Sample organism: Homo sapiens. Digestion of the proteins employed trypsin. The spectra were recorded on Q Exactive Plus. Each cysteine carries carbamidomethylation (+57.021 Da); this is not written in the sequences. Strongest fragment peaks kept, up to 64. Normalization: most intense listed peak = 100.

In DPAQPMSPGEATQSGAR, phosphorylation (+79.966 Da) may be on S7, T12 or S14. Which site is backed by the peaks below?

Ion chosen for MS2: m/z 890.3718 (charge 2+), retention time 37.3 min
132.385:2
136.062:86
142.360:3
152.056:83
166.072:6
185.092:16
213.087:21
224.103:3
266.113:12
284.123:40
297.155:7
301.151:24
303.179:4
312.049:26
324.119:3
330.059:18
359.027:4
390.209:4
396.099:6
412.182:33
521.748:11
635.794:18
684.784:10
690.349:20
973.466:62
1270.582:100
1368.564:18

S7 is the modified position, so the peptide reads DPAQPMS(ph)PGEATQSGAR. Ion evidence (y(7) at 690.349 and y(10) at 973.466) fits S7, not T12. Localization to S7 is in line with y(4) at 390.209, y(7) at 690.349 and y(10) at 973.466; localization to S14 is not.

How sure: 99%
Interpreted peaks: y(13)-H3PO4 (1270.582), y(10) (973.466), b(3) (284.123), b(4) (412.182), int ATQ (301.151), b(2) (213.087), y(7) (690.349), y(13) (1368.564), y(13)-H3PO4^2 (635.794), a(2) (185.092), b(3)-H2O (266.113), y(11)-H3PO4^2 (521.748), y(13)^2 (684.784), int PAQ (297.155), int PMS(ph) (396.099), y(4) (390.209), y(3) (303.179)